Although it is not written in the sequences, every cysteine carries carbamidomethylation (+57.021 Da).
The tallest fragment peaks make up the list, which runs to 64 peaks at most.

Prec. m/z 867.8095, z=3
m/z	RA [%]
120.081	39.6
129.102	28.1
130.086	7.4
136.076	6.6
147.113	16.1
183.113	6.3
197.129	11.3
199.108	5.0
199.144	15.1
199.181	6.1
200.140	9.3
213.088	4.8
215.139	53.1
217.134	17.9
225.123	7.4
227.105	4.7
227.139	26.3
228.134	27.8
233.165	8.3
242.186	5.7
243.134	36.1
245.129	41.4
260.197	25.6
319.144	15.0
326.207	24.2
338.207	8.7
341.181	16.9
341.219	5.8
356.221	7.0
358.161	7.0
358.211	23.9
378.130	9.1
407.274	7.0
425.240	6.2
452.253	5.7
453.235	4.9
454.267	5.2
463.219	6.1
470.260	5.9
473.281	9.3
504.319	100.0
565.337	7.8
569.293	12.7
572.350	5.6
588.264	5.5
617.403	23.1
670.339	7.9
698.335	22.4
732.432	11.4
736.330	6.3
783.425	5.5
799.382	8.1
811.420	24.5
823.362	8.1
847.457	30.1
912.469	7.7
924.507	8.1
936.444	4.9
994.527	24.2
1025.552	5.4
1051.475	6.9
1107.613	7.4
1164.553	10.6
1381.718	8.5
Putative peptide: ELLNLTPDKLDELLFDDIPFLK, probability 99%
Modified residues: none | Monoisotopic mass: 2600.3989 Da | Share of listed intensity explained: 72% | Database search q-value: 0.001 | Source protein: Arginine deiminase (arcA, Q73QJ2) | Protein positions: 24-45 | Organism: Treponema denticola | Residues the ladder does not order: E1-L2, L5-E12, P19-F20
Interpreted peaks: 504.319 = y4+; 215.139 = a2+; 245.129 = internal PF; 120.081 = F immonium; 243.134 = b2+; 847.457 = y7+; 129.102 = y1-H2O+; 228.134 = internal LN; 260.197 = y2+; 994.527 = y8+; 358.211 = internal IPF; 617.403 = y5+; 698.335 = internal PDKLDE; 217.134 = internal PF-CO; 341.181 = internal PDK; 147.113 = y1+; 569.293 = internal PDKLD; 732.432 = y6+; 200.140 = internal LN-CO; 378.130 = internal FDD; 338.207 = b3-H2O+; 1381.718 = b12+; 565.337 = b5-H2O+; 1107.613 = y9+; 130.086 = y1-NH3+; 225.123 = b2-H2O+; 356.221 = b3+; 358.161 = internal LDE; 470.260 = b4+; 341.219 = internal LLN; 452.253 = b4-H2O+; 242.186 = y2-H2O+; 454.267 = internal PDKL; 199.108 = internal TP; 453.235 = b4-NH3+; 213.088 = internal PD

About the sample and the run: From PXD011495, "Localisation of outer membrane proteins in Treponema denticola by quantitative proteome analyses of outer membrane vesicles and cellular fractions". The origin of the sample is Treponema denticola ATCC 35405. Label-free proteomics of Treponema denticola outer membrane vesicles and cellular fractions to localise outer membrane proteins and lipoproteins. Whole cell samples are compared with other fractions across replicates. SDS-PAGE for 6 min, in-gel trypsin digestion, Orbitrap (Q Exactive) LC-MS/MS, label-free quantification with MaxQuant. Recorded for this sample: strain: ATCC 35405. The digestion used trypsin. MS2 spectra: HCD, acquired on Q Exactive.